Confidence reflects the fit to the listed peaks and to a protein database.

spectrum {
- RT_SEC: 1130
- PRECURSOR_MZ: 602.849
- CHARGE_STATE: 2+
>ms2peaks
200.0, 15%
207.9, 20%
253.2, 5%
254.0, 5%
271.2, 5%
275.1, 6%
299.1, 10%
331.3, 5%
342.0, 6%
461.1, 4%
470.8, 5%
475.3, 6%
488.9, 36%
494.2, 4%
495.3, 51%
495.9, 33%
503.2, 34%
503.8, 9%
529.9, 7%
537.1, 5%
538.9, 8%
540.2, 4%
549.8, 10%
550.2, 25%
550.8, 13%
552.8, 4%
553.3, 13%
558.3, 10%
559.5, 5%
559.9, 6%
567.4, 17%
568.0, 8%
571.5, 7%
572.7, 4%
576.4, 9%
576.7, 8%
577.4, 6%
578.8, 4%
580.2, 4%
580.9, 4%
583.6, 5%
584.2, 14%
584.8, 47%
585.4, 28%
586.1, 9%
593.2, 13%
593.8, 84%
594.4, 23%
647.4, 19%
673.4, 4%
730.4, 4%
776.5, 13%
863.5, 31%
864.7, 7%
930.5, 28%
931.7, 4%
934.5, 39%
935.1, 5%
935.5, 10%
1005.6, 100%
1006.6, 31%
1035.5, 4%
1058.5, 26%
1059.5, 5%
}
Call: AKAASEATSLKK
Estimated confidence: 99%
Formula: C51H93N15O18; Monoisotopic mass: 1203.6823 Da; Matched intensity: 51%; Backbone bonds with an ion: 10 of 11; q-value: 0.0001; Residues the ladder does not order: S9-L10
Peak labels: 275.1 [y2 +KK], 475.3 [y4 +SL], 576.4 [y5 +T], 647.4 [y6 +A], 776.5 [y7 +E], 863.5 [y8 +S], 934.5 [y9 +A], 1005.6 [y10 +A], 503.2 [y10^2], 567.4 [y11^2 +K], 200.0 [b2 +AK], 271.2 [b3 +A], 558.3 [b6 +ASE], 730.4 [b8 +AT], 930.5 [b10 +SL], 1058.5 [b11 +K], 253.2 [b3-18], 540.2 [b6-18], 593.8 [prec-18^2], 559.5 [b6 13C], 864.7 [y8 13C], 931.7 [b10 13C], 1006.6 [y10 13C], 1059.5 [b11 13C]

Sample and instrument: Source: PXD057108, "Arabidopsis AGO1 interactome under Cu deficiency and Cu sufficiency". The sample was prepared from Arabidopsis thaliana. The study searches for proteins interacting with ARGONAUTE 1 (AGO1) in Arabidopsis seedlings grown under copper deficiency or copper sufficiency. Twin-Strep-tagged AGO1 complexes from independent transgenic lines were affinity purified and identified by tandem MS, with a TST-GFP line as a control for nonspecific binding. Experimental condition: strain: Col-0; material: seedlings; time: 12 days growth; extract: Strep-Tactin affinity purification of TST-AGO1 complexes. The proteins underwent trypsin digestion. The peptide ions were fragmented by CID; the mass spectrometer was Orbitrap Fusion. Expect fragment mass errors of up to 0.5 m/z.